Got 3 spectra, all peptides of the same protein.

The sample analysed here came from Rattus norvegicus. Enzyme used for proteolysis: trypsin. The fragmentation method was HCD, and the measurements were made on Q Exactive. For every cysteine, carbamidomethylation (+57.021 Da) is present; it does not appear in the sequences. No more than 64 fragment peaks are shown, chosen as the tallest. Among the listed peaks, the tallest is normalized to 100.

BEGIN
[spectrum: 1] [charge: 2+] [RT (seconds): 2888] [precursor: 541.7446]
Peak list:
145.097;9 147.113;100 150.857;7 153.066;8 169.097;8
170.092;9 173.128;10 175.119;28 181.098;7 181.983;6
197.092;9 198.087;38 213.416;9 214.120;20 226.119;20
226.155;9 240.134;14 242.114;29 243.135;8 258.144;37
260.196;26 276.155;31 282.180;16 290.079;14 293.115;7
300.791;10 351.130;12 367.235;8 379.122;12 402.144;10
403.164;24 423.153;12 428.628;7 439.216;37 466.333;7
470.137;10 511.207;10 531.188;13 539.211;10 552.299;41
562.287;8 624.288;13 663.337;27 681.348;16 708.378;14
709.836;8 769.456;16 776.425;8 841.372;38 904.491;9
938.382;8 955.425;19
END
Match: [Delta:H(2)C(2)]-TNCELYEK [good, 90%]
Interpreted peaks:
y1	147.11
a2	214.12
b2	242.11
internal-EL	243.14
y2-H2O	258.14
y2	276.16
internal-CE	290.08
internal-YE	293.12
b3	402.14
internal-CEL	403.16
y3	439.22
b4	531.19
y4	552.30
y5-H2O	663.34
y5	681.35
y6	841.37
y7-NH3	938.38
y7	955.43

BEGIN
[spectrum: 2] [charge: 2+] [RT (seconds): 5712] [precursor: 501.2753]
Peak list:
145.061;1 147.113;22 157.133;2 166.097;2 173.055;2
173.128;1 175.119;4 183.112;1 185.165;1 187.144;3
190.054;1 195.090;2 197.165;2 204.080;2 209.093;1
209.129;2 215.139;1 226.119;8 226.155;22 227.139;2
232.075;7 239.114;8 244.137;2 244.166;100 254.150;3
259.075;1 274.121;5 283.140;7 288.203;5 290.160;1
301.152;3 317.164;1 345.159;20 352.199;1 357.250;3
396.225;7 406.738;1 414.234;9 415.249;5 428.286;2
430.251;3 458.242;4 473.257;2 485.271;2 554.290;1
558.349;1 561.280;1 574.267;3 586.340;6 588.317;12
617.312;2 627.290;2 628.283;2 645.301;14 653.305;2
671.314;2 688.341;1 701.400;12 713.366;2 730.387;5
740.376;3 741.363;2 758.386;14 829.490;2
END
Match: GDKLCAIPK [firm, 99%]
Interpreted peaks:
a2	145.06
y1	147.11
b2	173.06
internal-CA-CO	204.08
y2-H2O	226.16
y2-NH3	227.14
internal-CA	232.08
y2	244.17
internal-LC	274.12
b3-H2O	283.14
b3	301.15
internal-LCA	345.16
y3	357.25
b4-H2O	396.23
y7-NH3(2+)	406.74
b4	414.23
y7(2+)	415.25
y4	428.29
internal-LCAI	458.24
internal-KLCA	473.26
b5	574.27
y5	588.32
a6	617.31
b6-H2O	627.29
b6-NH3	628.28
b6	645.30
y6	701.40
a7	730.39
b7-H2O	740.38
b7-NH3	741.36
b7	758.39
y7	829.49

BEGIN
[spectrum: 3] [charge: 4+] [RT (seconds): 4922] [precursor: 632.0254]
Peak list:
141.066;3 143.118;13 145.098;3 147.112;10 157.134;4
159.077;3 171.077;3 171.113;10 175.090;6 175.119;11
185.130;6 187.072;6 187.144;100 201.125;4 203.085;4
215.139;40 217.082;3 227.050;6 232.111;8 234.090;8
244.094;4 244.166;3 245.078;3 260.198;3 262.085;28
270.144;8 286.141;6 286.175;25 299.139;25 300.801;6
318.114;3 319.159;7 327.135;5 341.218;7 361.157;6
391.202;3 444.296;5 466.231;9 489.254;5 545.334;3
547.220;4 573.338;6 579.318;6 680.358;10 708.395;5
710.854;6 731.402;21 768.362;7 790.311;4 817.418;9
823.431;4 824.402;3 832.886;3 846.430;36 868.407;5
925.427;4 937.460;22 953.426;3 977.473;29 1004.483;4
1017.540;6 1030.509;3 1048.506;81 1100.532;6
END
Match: TCVADENAEN[Deamidated]CDKSIHTLFGDK [firm, 98%]
Interpreted peaks:
y1	147.11
a2	234.09
b2	262.09
y3	319.16
b3	361.16
y4	466.23
b5	547.22
y5	579.32
y6	680.36
y12(2+)	710.85
y13(2+)	768.36
b7	790.31
y7	817.42
y14(2+)	832.89
y15(2+)	868.41
y16(2+)	925.43
y9	1017.54

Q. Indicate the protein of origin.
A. Albumin (Alb, P02770).

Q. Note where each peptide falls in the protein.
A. TCVADENAENCDKSIHTLFGDK (76-97), GDKLCAIPK (95-103), TNCELYEK (414-421).

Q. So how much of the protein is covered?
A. That is 36 of 608 residues, so 6%.